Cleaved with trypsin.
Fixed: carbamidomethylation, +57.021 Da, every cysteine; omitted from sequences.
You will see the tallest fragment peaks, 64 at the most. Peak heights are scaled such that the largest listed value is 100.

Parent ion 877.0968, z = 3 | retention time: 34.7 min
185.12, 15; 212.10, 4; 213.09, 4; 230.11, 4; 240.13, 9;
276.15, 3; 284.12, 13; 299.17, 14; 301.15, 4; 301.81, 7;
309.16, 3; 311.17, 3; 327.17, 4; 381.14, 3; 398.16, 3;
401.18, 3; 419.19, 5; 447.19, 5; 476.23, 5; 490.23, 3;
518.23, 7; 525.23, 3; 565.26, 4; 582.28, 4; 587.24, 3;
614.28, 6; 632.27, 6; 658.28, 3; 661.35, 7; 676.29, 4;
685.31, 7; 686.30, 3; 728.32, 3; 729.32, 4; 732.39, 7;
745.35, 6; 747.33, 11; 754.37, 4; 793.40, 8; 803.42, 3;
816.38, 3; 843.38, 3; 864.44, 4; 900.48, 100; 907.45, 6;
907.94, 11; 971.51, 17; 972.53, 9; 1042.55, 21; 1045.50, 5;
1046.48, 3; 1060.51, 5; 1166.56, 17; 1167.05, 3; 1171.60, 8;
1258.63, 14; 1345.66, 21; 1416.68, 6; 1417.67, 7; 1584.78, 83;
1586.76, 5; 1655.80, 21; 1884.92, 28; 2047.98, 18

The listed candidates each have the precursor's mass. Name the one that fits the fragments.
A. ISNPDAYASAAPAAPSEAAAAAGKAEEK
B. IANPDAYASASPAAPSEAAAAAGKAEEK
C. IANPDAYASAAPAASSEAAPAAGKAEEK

C. Number of matched b and y ions: 5 for A, 13 for B and 22 for C.

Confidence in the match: confident, 99%
Annotation: 276.15 = y2; 476.23 = y4; 661.35 = y6; 732.39 = y7; 803.42 = y8; 900.48 = y9; 971.51 = y10; 1042.55 = y11; 1171.60 = y12; 1258.63 = y13; 1345.66 = y14; 1416.68 = y15; 1584.78 = y17; 1655.80 = y18; 907.45 = y20++; 1884.92 = y21; 2047.98 = y22; 299.17 = b3; 582.28 = b6; 745.35 = b7; 816.38 = b8; 1045.50 = b11; 565.26 = b6-NH3; 728.32 = b7-NH3; 212.10 = int NP; 213.09 = int PD; 230.11 = int ASA; 240.13 = int AAP; 284.12 = int PDA; 301.15 = int ASAA; 311.17 = int AAPA; 327.17 = int SAAP; 398.16 = int ANPD; 447.19 = int PDAY; 518.23 = int PDAYA